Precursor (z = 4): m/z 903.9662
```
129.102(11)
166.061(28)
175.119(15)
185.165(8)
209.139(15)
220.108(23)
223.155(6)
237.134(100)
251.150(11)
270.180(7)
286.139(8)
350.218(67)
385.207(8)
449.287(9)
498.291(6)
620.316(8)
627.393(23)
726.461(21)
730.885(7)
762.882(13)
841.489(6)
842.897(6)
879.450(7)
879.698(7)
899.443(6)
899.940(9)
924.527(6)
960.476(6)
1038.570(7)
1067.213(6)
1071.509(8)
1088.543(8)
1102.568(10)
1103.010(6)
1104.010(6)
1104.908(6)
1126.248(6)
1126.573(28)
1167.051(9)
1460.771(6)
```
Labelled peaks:
175.119: y1 +R
627.393: y5
726.461: y6 +V
841.489: y7 +D
1102.568: y9 +NM(+15.99)
620.316: y10++ +H
762.882: y13++ +PST
842.897: y14++ +C(+57.02)
899.443: y15++ +I
1103.010: y18++ +YED
1167.051: y19++ +K
960.476: y24+++
1088.543: y28+++
237.134: b2 +VH
350.218: b3 +L
449.287: b4 +V
924.527: y8-CH4SO
1038.570: y9-CH4SO
730.885: y13-CH4SO++
209.139: a2
223.155: int HL-CO
251.150: int HL
270.180: int LVG
286.139: int GID
385.207: int VGID
899.940: y15++ isotope
Putative IDs:
#1 VHLVGIDIFTGKKYEDIC(+57.02)PSTHNM(+15.99)DVPNIKR: confident, 99%
Molecular formula: C159H254N44O48S2 | Precursor mass error: +3.5 ppm | Explained intensity: 72% | Cleavages seen: 15 of 30 | Residues whose order the peaks leave open: V1-H2, G5-D7, I8-K12, Y14-D16, P19-T21, N23-M24, P27-K30

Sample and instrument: Material from Homo sapiens was analysed. enzyme=trypsin. Acquired with HCD fragmentation.